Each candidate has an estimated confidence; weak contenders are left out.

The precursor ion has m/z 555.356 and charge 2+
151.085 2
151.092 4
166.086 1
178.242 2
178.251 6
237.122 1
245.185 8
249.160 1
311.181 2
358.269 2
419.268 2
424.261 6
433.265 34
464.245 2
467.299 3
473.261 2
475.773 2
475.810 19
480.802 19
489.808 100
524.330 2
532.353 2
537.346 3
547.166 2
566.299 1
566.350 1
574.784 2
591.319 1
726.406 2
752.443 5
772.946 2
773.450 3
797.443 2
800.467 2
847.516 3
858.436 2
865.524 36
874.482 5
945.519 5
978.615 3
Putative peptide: GPRGALSLLLL
Match probability: 0.90
Modified residues: none | Chemical formula: C51H92N14O13 | Theoretical neutral mass: 1108.6968 Da | Matched intensity: 73% | Bonds covered: 4 of 10 | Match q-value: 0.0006 | From protein: Platelet glycoprotein Ib beta chain (GP1BB, P13224) | Neutral mass: 1108.697 Da | Order taken from the database: G1-R3, G4-L8
Peak annotations:
| m/z | ion |
|---|---|
| 245.185 | y2 |
| 358.269 | y3 |
| 311.181 | b3 |
| 752.443 | b8 |
| 865.524 | b9 |
| 433.265 | b9^2+ |
| 978.615 | b10 |
| 489.808 | b10^2+ |
| 847.516 | b9-H2O |
| 424.261 | b9-H2O^2+ |
| 480.802 | b10-H2O^2+ |

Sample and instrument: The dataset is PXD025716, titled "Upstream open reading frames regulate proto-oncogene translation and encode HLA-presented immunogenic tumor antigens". The sample was obtained from Homo sapiens. Sample conditions: material: CD34-enriched hematopoietic progenitor cells from mobilized blood; clinical group: benign (no hematological malignancy); extract: HLA class I peptides (W6/32 immunoaffinity); method: nano-LC-MS/MS, Orbitrap Fusion Lumos, CID, positive. Enzyme field: none; sample not digested. Fragmentation used: CID.